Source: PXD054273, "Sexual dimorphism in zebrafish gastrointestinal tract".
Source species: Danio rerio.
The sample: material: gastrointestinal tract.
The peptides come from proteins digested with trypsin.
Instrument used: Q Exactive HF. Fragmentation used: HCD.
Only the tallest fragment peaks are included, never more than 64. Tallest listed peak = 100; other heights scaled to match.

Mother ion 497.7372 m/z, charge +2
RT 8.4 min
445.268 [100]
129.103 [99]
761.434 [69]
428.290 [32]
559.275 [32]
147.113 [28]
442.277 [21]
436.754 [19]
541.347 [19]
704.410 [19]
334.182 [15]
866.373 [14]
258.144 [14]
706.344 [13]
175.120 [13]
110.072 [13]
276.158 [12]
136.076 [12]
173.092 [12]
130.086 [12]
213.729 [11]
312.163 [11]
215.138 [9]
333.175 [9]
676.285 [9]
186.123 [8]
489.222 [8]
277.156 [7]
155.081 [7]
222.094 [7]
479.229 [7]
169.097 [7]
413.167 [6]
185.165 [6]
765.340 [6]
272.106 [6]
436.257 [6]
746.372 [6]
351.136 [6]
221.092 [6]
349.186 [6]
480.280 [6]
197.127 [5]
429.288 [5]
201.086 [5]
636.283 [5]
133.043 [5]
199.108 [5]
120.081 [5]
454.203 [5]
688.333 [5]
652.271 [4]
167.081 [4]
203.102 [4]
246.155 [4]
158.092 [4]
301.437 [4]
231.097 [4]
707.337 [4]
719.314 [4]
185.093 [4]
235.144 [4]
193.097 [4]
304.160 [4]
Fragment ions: y1 +K 147.113 | y2 +E 276.158 | y5 +PGE 559.275 | y6 +F 706.344 | y7 +C[Carbamidomethyl] 866.373 | b6 719.314 | y1-H2O 129.103 | y1-NH3 130.086 | y2-H2O 258.144 | y6-H2O 688.333 | b2-NH3 272.106 | p-NH3++ 489.222 | imm F 120.081 | imm C(cam) 133.043
Candidates: {"KC[Carbamidomethyl]FPGEEK": "99%"}
Modified residues: carbamidomethylation on C2
Elemental formula: C43H67N11O14S
Theoretical neutral mass: 993.4590 Da
Share of listed intensity explained: 31%
Backbone bonds with an ion: 5 of 7
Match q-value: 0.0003
Order not fixed by the main ion series: P4-E6